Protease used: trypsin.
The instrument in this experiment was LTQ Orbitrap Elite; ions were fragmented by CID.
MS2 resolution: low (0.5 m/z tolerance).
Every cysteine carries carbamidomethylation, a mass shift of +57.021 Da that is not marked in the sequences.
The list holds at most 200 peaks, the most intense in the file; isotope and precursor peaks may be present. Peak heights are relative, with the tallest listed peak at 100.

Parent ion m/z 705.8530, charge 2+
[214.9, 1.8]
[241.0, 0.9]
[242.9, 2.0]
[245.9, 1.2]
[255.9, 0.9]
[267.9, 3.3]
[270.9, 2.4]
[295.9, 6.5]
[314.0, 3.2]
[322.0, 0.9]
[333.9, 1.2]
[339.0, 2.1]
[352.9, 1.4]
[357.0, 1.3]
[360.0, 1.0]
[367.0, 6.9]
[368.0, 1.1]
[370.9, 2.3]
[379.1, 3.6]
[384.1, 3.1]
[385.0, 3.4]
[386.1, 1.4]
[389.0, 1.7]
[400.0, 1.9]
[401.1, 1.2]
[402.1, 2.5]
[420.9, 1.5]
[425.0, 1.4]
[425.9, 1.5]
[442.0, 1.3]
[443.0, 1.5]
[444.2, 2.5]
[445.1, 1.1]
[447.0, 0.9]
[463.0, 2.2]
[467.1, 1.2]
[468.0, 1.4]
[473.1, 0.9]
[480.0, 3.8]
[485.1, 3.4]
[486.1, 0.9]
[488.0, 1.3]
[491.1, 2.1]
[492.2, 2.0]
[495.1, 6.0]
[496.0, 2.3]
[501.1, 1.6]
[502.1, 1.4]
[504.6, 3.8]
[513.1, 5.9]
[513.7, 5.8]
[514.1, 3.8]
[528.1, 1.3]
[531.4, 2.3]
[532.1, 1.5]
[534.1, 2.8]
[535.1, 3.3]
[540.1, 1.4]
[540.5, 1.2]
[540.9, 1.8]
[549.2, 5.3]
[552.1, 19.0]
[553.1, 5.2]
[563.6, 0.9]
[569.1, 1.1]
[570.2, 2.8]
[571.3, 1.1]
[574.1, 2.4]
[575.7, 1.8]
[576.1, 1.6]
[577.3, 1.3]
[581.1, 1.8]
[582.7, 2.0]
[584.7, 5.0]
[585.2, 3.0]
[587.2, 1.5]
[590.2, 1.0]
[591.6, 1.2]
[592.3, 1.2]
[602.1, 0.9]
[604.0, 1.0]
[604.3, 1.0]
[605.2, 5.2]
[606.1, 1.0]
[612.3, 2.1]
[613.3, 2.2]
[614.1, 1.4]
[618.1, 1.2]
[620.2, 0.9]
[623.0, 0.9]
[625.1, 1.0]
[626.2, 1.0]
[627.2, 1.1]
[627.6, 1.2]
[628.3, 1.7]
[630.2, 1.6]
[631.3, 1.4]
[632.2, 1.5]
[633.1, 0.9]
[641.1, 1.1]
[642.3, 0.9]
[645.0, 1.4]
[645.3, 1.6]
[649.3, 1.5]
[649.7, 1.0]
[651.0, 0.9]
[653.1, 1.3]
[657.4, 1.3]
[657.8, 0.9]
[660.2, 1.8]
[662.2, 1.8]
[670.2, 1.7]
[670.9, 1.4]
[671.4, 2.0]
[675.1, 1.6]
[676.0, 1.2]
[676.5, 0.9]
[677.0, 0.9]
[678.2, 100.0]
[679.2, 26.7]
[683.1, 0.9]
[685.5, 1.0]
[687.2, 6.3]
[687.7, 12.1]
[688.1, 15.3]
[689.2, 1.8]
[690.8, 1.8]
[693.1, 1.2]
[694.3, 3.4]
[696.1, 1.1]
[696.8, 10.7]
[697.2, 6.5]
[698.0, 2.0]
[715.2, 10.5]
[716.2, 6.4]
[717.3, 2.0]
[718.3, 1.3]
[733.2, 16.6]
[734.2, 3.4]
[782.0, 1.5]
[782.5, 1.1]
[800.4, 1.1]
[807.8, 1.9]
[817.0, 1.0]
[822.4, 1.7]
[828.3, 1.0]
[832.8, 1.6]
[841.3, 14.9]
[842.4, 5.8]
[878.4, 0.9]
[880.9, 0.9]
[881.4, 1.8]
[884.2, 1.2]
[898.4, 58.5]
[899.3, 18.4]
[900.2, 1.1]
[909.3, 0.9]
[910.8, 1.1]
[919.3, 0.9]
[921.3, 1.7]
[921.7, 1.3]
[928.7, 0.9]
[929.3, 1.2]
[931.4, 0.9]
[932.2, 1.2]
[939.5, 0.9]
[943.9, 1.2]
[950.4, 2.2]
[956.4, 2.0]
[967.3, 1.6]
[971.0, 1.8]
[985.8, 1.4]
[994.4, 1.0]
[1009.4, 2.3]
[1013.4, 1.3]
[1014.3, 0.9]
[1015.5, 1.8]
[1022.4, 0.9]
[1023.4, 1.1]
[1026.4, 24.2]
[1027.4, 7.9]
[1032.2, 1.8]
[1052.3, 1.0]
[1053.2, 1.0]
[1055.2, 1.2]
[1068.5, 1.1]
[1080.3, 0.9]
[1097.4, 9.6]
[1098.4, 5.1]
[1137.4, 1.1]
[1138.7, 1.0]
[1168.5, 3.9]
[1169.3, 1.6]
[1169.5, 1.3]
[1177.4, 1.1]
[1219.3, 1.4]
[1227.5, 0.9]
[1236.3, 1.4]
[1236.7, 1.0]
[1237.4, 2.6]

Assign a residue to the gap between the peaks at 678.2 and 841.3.
A residue mass of 163.1, that of tyrosine (Y), matches the observed gap of 163.1.

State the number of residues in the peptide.
Residues: 13.

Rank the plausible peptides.
ELAAQGYPTTGFR
ID confidence: 99%

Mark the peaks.
314.0: b(3), 367.0: b(4)-18, 368.0: b(4)-18 isotope, 379.1: y(3), 385.0: b(4), 463.0: y(4)-17, 480.0: y(4), 485.1: a(5), 495.1: b(5)-18, 513.1: b(5), 513.7: y(9)(2+), 549.2: y(10)(2+), 552.1: b(6)-18, 570.2: b(6), 571.3: b(6) isotope, 584.7: y(11)(2+), 678.2: y(6), 679.2: y(6) isotope, 696.8: precursor-18(2+), 715.2: b(7)-18, 733.2: b(7), 734.2: b(7) isotope, 841.3: y(7), 842.4: y(7) isotope, 898.4: y(8), 899.3: y(8) isotope, 1009.4: y(9)-17, 1026.4: y(9), 1027.4: y(9) isotope, 1097.4: y(10), 1098.4: y(10) isotope, 1168.5: y(11), 1169.3: y(11) isotope

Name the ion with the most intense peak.
The identity of the m/z 678.2 peak is y(6): the last 6 residues (PTTGFR), charge 1+.

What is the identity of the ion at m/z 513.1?
m/z 513.1 is assigned as b(5), that is, the first 5 residues (ELAAQ), charge 1+.

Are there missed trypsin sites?
No, none.

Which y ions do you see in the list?
y3, y4, y6, y7, y8, y9, y10 and y11.